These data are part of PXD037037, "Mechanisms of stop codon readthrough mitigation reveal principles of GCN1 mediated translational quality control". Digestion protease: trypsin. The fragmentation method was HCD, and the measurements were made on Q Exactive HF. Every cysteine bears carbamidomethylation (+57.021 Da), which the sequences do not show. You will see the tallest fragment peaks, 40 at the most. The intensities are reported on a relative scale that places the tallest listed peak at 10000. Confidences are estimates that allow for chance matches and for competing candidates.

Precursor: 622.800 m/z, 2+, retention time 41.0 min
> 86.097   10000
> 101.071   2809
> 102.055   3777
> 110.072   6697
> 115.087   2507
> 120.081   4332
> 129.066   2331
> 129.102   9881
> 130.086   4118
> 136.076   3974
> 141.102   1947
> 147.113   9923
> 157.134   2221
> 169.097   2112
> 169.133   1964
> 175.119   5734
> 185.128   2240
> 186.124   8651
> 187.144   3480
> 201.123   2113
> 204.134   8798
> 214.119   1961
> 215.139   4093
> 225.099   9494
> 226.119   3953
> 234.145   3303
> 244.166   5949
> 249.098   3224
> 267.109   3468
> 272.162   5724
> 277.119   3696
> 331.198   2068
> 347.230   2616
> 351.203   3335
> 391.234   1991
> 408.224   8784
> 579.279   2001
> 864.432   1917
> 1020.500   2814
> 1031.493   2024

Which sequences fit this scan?
SHFDNLEASPK 99%

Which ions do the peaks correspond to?
86.097 (L/I immonium), 102.055 (E immonium), 110.072 (H immonium), 120.081 (F immonium), 129.102 (y1-H2O), 130.086 (y1-NH3), 147.113 (y1), 225.099 (b2), 244.166 (y2), 331.198 (y3), 579.279 (y10^2+), 1020.500 (y9)